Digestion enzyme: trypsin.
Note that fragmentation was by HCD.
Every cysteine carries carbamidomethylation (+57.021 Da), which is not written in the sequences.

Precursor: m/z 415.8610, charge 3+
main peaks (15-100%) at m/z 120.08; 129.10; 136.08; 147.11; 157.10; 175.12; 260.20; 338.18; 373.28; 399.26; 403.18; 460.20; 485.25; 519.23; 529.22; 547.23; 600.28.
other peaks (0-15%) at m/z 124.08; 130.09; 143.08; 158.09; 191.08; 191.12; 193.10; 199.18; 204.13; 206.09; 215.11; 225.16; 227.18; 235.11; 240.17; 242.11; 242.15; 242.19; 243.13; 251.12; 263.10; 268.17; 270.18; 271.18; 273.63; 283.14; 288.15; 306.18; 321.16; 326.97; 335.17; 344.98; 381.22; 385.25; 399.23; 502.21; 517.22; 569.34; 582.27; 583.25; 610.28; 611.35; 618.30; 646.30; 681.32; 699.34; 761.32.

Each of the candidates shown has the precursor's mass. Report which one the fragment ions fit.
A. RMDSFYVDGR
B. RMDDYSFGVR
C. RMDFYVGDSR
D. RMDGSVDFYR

Choose D, RMDGSVDFYR. Match counts for b and y ions: 3 for A, 3 for B, 3 for C and 12 for D.

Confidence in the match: firm, 99%
Annotation: imm F at 120.08, imm Y at 136.08, y(1)-17 at 158.09, y(1) at 175.12, internal DF-28 at 235.11, y(3)(2+) at 243.13, internal DF at 263.10, b(2) at 288.15, y(2)-17 at 321.16, y(2) at 338.18, b(3) at 403.18, b(4) at 460.20, y(3) at 485.25, a(5) at 519.23, b(5)-18 at 529.22, b(5) at 547.23, y(4)-18 at 582.27, y(4)-17 at 583.25, y(4) at 600.28, a(6) at 618.30, b(6) at 646.30, y(5) at 699.34, b(7) at 761.32